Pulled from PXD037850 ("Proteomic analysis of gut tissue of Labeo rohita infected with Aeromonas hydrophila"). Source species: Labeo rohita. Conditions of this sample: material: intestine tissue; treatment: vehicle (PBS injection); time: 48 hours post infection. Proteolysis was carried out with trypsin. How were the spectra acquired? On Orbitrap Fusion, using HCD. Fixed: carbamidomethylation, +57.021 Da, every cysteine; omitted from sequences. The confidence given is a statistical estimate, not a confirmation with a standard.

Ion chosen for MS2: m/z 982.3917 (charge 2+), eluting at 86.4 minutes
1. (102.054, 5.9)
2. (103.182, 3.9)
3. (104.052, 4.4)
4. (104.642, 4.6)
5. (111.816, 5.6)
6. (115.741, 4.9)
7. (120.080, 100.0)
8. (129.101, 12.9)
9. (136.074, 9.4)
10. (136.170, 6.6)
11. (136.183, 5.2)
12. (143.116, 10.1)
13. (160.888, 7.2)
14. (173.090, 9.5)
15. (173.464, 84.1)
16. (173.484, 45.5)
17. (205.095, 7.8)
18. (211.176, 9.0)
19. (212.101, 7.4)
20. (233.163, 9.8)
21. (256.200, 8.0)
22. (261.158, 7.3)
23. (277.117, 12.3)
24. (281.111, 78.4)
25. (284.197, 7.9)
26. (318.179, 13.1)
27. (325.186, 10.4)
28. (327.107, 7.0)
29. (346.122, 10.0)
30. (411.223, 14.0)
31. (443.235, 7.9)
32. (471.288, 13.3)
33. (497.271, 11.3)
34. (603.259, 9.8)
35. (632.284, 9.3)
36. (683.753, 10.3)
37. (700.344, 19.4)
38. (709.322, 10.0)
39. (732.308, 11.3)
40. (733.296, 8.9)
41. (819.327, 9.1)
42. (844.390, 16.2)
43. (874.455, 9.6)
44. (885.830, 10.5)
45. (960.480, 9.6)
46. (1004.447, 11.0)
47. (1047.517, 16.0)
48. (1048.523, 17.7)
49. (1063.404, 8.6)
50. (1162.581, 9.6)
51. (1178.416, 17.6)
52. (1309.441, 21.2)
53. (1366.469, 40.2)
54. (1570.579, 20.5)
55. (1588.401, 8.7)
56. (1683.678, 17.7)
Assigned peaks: 120.080 (immonium F), 281.111 (y2), 1366.469 (b12), 1570.579 (b14), 1683.678 (b15), 1178.416 (b10), 318.179 (internal FGL), 732.308 (b6), 683.753 (b12²⁺), 346.122 (internal EES), 603.259 (b5), 819.327 (b7), 1063.404 (b9), 102.054 (immonium E), 104.052 (immonium M)
Leading candidate: KEESEESEDDMGFGLFD (strong, 85%); alternatively KEESEESDEDMGFGLFD (very weak, 5%)
More than one peptide fits the precursor and some of the fragments.
PTMs: none; Formula: C82H118N18O36S; Calculated monoisotopic mass: 1962.7677 Da; Precursor mass error: +0.6 ppm; Intensity explained: 41%; Bonds covered: 8 of 16; Observed mass: 1962.769 Da